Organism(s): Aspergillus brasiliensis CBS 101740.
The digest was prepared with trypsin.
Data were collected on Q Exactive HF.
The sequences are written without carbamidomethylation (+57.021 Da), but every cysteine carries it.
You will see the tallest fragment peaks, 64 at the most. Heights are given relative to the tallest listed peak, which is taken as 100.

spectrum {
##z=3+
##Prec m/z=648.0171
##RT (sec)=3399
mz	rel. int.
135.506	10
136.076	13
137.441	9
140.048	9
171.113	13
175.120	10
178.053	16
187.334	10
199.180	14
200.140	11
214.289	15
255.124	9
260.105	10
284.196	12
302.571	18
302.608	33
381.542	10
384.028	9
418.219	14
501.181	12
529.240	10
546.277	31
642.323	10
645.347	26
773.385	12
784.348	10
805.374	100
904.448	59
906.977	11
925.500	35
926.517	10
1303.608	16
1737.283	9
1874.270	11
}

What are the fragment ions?
y1 (175.120) | y3 (418.219) | y4 (546.277) | y5 (645.347) | y6 (805.374) | y7 (904.448) | y11 (1303.608) | y13^2+ (773.385) | b2 (171.113) | b3 (284.196) | b9 (925.500) | int(VC) (260.105)

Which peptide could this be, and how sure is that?
LGIINKGDNIVCVQGWR (secure, 99%)